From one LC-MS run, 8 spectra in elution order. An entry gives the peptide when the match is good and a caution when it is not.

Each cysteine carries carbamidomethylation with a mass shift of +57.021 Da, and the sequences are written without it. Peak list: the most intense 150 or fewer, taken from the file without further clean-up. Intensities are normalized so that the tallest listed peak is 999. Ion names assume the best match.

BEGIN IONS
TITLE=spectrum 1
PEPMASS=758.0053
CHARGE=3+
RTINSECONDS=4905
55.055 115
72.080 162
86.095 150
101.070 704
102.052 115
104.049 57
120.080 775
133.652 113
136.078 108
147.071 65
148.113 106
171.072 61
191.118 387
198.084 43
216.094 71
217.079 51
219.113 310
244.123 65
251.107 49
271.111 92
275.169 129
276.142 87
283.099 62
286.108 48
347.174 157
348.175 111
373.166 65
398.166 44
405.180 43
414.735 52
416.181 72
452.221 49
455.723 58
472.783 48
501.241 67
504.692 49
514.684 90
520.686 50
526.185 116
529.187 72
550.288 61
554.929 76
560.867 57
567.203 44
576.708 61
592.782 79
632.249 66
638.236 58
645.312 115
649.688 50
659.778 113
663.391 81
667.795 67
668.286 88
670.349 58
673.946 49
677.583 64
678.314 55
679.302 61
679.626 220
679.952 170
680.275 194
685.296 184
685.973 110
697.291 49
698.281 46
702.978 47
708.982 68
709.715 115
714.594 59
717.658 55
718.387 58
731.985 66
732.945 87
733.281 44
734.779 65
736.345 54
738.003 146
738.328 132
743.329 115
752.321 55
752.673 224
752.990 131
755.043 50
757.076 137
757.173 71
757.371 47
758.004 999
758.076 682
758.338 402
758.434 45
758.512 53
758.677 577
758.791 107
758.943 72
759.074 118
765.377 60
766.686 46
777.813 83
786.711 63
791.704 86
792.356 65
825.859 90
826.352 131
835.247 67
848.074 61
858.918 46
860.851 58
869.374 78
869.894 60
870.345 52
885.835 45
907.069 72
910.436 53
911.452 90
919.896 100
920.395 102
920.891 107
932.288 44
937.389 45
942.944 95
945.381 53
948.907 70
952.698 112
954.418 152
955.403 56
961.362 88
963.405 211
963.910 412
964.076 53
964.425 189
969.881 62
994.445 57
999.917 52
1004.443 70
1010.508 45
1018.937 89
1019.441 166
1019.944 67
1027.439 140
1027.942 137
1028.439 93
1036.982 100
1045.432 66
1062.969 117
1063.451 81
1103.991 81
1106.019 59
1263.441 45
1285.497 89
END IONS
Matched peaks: 275.169: y2; 550.288: y5; 663.391: y6; 910.436: y8; 455.723: y8²⁺; 825.859: y14²⁺; 869.374: y15²⁺; 919.896: y16²⁺; 963.405: y17²⁺; 1027.439: y18²⁺; 685.296: y18³⁺; 1062.969: y19²⁺; 219.113: b2; 347.174: b3; 860.851: y15-NH3²⁺; 954.418: y17-H2O²⁺; 1018.937: y18-NH3²⁺; 191.118: a2; 752.321: precursor-NH3³⁺; 72.080: imm(V); 86.095: imm(L/I); 101.070: imm(Q); 120.080: imm(F); 136.078: imm(Y); 920.395: y16²⁺ 13C; 920.891: y16²⁺ 13C2; 963.910: y17²⁺ 13C; 1019.441: y18-NH3²⁺ 13C; 1019.944: y18-NH3²⁺ 13C2; 1027.942: y18²⁺ 13C; 1028.439: y18²⁺ 13C2
Peptide call: FAQSTSPDYDLVSCIGFAQK and a calcium ion in place of two protons (+37.947 Da), position not fixed by the fragments
Est. probability: 90%
Taxon: Haloferax mediterranei | Precursor neutral mass: 2270.994 Da

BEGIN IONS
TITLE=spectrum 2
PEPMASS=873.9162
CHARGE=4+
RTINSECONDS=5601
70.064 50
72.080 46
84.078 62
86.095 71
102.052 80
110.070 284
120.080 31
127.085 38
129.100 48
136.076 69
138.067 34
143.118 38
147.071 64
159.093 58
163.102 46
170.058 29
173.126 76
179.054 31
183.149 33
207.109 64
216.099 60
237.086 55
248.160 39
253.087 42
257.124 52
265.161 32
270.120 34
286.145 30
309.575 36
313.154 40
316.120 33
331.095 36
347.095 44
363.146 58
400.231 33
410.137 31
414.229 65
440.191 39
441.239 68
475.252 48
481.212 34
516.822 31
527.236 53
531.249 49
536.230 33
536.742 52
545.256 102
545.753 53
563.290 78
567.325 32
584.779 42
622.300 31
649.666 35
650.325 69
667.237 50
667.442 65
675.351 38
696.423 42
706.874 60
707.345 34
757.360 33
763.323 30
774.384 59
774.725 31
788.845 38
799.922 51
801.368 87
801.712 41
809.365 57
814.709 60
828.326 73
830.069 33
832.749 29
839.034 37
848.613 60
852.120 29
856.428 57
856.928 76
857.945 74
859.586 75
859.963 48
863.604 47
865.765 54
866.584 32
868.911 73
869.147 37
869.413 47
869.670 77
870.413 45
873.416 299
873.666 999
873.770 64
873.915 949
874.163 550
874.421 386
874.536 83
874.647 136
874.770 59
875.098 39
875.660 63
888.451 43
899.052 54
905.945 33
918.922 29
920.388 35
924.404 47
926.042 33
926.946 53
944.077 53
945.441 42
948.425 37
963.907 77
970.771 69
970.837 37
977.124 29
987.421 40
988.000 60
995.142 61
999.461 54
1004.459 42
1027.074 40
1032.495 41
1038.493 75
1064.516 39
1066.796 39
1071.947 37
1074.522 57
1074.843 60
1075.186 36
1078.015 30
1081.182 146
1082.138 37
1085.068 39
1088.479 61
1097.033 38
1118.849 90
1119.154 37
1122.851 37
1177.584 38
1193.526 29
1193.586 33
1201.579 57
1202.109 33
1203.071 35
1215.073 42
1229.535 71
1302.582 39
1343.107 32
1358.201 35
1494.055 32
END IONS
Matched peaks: -
Peptide call: no confident match
Precursor neutral mass: 3491.636 Da

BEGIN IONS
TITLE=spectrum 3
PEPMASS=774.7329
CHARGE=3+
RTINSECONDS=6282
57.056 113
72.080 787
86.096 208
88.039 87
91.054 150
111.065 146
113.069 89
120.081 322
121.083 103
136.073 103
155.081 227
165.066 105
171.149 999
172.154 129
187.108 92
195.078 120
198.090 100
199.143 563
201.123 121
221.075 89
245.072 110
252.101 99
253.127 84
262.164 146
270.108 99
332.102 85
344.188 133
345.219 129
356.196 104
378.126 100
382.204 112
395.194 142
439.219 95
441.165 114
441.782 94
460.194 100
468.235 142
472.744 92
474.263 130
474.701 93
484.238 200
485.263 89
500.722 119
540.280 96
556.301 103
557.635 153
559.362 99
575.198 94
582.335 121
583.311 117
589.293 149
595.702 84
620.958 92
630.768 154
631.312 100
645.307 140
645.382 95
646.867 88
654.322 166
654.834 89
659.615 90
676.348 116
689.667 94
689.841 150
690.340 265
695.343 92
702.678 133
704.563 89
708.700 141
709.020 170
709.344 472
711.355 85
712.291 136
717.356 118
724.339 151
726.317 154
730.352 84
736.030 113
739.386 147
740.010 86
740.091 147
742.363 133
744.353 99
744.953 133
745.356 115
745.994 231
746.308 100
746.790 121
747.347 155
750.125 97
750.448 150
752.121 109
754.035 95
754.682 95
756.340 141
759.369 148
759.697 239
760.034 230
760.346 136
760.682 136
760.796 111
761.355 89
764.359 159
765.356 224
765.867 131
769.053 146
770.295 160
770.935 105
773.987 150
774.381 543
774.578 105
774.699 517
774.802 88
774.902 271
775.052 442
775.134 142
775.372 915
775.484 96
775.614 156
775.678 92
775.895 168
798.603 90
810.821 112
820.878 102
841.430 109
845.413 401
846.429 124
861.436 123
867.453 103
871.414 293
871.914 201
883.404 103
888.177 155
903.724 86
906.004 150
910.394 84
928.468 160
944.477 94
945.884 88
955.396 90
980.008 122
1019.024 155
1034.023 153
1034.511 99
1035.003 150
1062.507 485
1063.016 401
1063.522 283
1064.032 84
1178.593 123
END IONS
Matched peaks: 474.263: y4; 589.293: y5; 717.356: y6; 845.413: y8; 944.477: y9; 472.744: y9²⁺; 764.359: y14²⁺; 871.414: y16²⁺; 1034.023: y19²⁺; 689.667: y19³⁺; 1062.507: y20²⁺; 199.143: b2; 468.235: b5; 1178.593: b11; 171.149: a2; 769.053: precursor-NH3³⁺; 270.108: int GPD; 72.080: imm(V); 86.096: imm(L/I); 88.039: imm(D); 120.081: imm(F); 172.154: a2 13C; 871.914: y16²⁺ 13C; 1063.016: y20²⁺ 13C; 1063.522: y20²⁺ 13C2; 1064.032: y20²⁺ 13C3
Peptide call: VVGPDLTIFVDEAVAGQDAVER with a sodium ion in place of a proton (+21.982 Da) (unlocalised)
Est. probability: 40%
Not ruled out: other (confidence 60%)
Precursor neutral mass: 2321.177 Da

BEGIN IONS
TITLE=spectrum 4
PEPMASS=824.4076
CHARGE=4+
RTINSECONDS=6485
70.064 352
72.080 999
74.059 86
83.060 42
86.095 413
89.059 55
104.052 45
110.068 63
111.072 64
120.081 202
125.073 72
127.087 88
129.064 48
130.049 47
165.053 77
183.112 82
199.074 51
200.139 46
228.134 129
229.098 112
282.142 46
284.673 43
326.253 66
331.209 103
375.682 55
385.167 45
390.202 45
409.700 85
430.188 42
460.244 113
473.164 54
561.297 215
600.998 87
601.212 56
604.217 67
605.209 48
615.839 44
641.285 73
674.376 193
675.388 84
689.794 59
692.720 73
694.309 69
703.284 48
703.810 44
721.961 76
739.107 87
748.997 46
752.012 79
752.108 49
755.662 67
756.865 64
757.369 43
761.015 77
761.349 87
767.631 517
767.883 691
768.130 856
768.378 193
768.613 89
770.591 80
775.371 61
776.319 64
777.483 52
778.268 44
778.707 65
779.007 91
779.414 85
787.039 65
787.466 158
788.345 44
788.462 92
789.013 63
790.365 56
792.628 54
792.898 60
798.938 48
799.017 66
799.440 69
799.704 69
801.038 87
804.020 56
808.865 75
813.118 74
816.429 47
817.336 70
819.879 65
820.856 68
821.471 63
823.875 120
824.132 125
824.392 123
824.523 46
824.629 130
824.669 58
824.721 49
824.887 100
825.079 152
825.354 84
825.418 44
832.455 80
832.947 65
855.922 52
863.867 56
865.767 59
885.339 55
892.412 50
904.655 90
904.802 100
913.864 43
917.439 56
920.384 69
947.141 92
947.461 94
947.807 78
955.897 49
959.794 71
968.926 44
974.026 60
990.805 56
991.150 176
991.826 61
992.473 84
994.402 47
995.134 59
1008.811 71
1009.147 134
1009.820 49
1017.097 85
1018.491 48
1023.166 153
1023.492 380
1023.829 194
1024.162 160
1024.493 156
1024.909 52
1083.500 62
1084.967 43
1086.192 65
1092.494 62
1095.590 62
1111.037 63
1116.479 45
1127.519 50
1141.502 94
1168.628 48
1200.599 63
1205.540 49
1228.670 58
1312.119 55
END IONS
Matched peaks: -
Peptide call: no peptide assigned
Precursor neutral mass: 3293.601 Da

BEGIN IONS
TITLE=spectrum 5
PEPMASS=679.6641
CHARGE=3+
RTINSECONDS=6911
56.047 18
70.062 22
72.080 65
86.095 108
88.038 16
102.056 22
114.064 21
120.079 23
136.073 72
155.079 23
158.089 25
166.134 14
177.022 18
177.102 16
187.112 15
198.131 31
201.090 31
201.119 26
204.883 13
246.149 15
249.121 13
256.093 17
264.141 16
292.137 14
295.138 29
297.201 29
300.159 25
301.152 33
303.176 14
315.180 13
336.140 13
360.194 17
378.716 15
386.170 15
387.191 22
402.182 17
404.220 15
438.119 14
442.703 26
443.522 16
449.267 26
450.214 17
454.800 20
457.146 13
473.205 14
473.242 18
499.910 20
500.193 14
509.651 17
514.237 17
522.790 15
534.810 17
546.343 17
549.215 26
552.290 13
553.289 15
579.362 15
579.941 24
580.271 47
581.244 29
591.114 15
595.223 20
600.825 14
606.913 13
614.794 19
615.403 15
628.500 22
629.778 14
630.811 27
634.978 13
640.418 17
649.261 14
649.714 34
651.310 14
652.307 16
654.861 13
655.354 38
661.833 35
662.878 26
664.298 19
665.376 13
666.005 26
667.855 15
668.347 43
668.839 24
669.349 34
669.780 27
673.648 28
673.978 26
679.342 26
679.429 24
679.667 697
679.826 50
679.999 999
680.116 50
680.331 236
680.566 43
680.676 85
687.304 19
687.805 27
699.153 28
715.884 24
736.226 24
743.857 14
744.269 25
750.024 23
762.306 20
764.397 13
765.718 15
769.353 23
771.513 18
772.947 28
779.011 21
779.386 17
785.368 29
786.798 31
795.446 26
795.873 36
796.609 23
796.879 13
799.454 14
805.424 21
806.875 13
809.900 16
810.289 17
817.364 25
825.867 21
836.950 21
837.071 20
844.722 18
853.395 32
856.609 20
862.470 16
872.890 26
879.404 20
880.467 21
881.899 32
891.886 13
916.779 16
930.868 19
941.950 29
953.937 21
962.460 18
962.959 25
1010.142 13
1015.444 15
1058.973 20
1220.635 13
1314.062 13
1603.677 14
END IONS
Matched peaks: 669.780: y11²⁺; 673.648: precursor-H2O³⁺; 679.667: precursor³⁺; 70.062: imm(P); 86.095: imm(L/I); 102.056: imm(E); 120.079: imm(F); 673.978: precursor-H2O³⁺ 13C; 679.999: precursor³⁺ 13C; 680.331: precursor³⁺ 13C2
Peptide call: TTRLAREHCFSPFDSGR
Est. probability: 30%
Not ruled out: other (confidence 70%)
Precursor neutral mass: 2035.970 Da

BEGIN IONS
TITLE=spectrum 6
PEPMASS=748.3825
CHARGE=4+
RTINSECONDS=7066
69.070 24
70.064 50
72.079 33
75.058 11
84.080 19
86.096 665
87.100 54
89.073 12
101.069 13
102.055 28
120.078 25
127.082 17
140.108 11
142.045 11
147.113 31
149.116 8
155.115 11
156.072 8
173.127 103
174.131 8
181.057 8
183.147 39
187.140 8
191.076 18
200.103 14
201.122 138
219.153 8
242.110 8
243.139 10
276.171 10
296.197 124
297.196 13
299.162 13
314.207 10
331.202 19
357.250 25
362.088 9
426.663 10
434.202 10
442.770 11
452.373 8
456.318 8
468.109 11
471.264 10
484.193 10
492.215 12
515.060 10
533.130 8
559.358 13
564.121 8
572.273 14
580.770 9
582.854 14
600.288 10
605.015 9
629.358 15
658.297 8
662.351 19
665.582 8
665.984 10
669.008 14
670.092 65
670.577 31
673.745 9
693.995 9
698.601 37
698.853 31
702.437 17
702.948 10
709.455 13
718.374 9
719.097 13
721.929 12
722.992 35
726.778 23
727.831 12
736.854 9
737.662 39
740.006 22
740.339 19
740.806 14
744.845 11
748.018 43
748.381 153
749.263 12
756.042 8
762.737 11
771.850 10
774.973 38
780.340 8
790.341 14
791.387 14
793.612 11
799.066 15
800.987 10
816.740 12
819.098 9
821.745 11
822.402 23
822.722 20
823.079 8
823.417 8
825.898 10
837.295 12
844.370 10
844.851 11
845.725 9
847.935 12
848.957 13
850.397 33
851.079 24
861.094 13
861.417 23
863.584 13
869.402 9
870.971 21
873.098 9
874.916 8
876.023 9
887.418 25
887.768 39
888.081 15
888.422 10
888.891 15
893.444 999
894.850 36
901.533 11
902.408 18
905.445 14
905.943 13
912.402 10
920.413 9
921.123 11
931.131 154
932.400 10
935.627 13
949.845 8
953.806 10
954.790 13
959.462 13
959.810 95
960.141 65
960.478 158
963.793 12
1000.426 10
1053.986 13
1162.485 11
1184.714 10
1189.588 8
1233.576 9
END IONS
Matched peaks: 147.113: y1; 357.250: y3; 456.318: y4; 901.533: y8; 662.351: y12²⁺; 791.387: y14²⁺; 847.935: y15²⁺; 905.445: y16²⁺; 822.402: y22³⁺; 959.810: y26³⁺; 201.122: b2; 314.207: b3; 442.770: y8-NH3²⁺; 296.197: b3-H2O; 825.898: b15-NH3²⁺; 173.127: a2; 748.381: precursor⁴⁺; 70.064: imm(P); 72.079: imm(V); 84.080: imm(K-NH3); 86.096: imm(L/I); 101.069: imm(Q); 102.055: imm(E); 120.078: imm(F); 87.100: imm(L/I) 13C; 174.131: a2 13C; 905.943: y16²⁺ 13C; 960.141: y26³⁺ 13C; 960.478: y26³⁺ 13C2
Peptide call: ISIPDAERDALDIEEGDLVQAFVVPIK + a calcium ion in place of two protons (+37.947 Da) (site open)
Est. probability: 40%
Not ruled out: other (confidence 60%)
Precursor neutral mass: 2989.501 Da

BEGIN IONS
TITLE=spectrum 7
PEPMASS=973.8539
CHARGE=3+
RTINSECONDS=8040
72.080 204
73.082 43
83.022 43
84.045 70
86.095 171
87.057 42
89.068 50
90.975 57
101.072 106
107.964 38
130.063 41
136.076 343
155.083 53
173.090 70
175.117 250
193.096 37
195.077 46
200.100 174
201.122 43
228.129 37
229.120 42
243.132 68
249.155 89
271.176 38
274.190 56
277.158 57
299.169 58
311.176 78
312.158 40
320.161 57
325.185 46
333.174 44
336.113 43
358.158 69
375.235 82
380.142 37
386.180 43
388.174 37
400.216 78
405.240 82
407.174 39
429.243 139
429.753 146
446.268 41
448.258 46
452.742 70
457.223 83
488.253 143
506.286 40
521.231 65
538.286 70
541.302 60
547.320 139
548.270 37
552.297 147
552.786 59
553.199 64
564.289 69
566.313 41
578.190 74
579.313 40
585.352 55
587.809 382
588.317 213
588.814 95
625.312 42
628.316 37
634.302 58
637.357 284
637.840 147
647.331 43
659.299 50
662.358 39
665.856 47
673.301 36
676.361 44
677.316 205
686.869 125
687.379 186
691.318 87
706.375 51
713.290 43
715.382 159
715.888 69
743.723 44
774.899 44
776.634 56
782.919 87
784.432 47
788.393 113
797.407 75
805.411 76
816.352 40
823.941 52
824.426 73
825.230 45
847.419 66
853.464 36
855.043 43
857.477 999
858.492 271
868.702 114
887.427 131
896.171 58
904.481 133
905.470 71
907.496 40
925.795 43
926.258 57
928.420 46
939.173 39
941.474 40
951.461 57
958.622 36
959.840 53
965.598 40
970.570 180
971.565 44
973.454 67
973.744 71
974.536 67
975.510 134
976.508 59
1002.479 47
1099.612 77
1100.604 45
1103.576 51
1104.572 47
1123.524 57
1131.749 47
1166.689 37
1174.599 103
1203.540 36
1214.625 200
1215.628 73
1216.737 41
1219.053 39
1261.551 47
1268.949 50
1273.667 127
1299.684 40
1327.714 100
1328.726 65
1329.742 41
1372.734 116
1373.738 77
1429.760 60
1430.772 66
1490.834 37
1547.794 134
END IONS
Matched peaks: 175.117: y1; 274.190: y2; 375.235: y3; 446.268: y4; 547.320: y5; 857.477: y8; 429.243: y8²⁺; 970.570: y9; 1099.612: y10; 1214.625: y11; 1327.714: y12; 1547.794: y14; 823.941: y15²⁺; 320.161: b2; 448.258: b3; 676.361: b5; 805.411: b6; 904.481: b7; 452.742: b7²⁺; 975.510: b8; 488.253: b8²⁺; 1103.576: b9; 552.297: b9²⁺; 1174.599: b10; 587.809: b10²⁺; 1273.667: b11; 1372.734: b12; 686.869: b12²⁺; 1429.760: b13; 715.382: b13²⁺; 853.464: b15²⁺; 541.302: y10-H2O²⁺; 788.393: b6-NH3; 706.375: b13-H2O²⁺; 155.083: int TA-H2O; 173.090: int TA; 200.100: int AQ; 201.122: int VT; 243.132: int LE; 299.169: int VAQ; 325.185: int LPN; 358.158: int DLE; 72.080: imm(V); 84.045: imm(E-H2O); 86.095: imm(L/I); 101.072: imm(Q); 136.076: imm(Y); 715.888: b13²⁺ 13C; 971.565: y9 13C; 976.508: b8 13C; 1104.572: b9 13C; 1215.628: y11 13C; 1328.726: y12 13C; 1373.738: b12 13C; 1430.772: b13 13C
Peptide call: [+43.0058]-YLKDLEVAQAVVGYIDELPNVTATVR
Est. probability: 65%
Not ruled out: other (confidence 35%)
Precursor neutral mass: 2918.540 Da

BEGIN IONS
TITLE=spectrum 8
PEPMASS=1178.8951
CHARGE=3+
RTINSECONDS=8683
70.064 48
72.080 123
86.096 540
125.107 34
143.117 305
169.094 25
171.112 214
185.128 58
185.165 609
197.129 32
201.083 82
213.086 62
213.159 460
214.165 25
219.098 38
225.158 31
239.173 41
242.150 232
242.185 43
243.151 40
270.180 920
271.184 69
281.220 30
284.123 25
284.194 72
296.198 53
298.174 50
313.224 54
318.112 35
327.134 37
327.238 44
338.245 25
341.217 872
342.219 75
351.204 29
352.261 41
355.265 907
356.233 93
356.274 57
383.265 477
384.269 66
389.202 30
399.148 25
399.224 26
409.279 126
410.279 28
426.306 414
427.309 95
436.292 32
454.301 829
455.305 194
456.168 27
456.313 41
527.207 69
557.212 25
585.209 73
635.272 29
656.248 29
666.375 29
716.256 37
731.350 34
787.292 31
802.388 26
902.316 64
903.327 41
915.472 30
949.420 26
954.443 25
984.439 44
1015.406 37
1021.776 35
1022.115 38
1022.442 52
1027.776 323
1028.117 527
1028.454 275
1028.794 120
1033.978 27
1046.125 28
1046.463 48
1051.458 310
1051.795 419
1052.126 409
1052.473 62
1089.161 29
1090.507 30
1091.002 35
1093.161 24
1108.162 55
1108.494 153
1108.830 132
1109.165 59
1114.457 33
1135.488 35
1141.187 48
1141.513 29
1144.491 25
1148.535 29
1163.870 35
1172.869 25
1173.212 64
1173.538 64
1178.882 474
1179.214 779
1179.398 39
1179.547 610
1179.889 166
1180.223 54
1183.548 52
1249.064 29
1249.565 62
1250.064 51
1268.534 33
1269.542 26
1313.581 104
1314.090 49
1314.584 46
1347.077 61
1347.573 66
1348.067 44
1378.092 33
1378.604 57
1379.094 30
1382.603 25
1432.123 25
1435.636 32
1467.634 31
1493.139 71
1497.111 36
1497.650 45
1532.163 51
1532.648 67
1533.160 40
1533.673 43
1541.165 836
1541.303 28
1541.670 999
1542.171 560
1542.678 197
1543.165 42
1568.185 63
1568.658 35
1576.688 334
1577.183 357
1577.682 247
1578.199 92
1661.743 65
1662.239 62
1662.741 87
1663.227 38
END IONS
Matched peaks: 219.098: y2; 389.202: y4; 731.350: y7; 802.388: y8; 915.472: y9; 1268.534: y12; 1089.161: y31³⁺; 1108.162: y32³⁺; 1141.187: y33³⁺; 213.159: b2; 270.180: b3; 383.265: b4; 454.301: b5; 666.375: b7; 201.083: y2-H2O; 1135.488: y11-H2O; 436.292: b5-H2O; 185.165: a2; 242.185: a3; 426.306: a5; 1172.869: precursor-H2O³⁺; 1173.212: precursor-NH3³⁺; 1178.882: precursor³⁺; 242.150: int GIA; 284.123: int APD; 284.194: int IVA; 318.112: int MAD; 341.217: int VGIA; 399.224: int ADIV; 456.168: int PDNE; 585.209: int PDNEE; 716.256: int PDNEEM; 70.064: imm(P); 72.080: imm(V); 86.096: imm(L/I); 214.165: b2 13C; 243.151: int GIA 13C; 271.184: b3 13C; 342.219: int VGIA 13C; 384.269: b4 13C; 427.309: a5 13C; 455.305: b5 13C; 456.313: b5 13C2; 1108.494: y32³⁺ 13C; 1108.830: y32³⁺ 13C2; 1109.165: y32³⁺ 13C3; 1141.513: y33³⁺ 13C; 1173.538: precursor-NH3³⁺ 13C; 1179.214: precursor³⁺ 13C; 1179.547: precursor³⁺ 13C2; 1179.889: precursor³⁺ 13C3; 1269.542: y12 13C
Peptide call: LVGIAPDNEEMADIVAETGELVDEALANLDGIEA, carrying a potassium ion in place of a proton (+37.956 Da) at an undetermined site
Est. probability: 40%
Not ruled out: other (confidence 60%)
Precursor neutral mass: 3533.663 Da

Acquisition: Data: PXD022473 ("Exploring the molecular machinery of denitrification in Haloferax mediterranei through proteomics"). The sample was taken from Haloferax mediterranei ATCC 33500. The sample: strain: R-4 (ATCC 33500); material: membrane fraction (detergent micelles); genotype: wild type; treatment: anaerobic with 50 mM nitrate (denitrifying); time: 6 days anaerobic incubation; medium: 20% salt water with 0.5% yeast extract; extract: Triton X-100 solubilised membrane proteins; method: reversed-phase peptide LC, positive ESI QTOF, Auto MS/MS. The digest was prepared with trypsin. The fragmentation method was CID.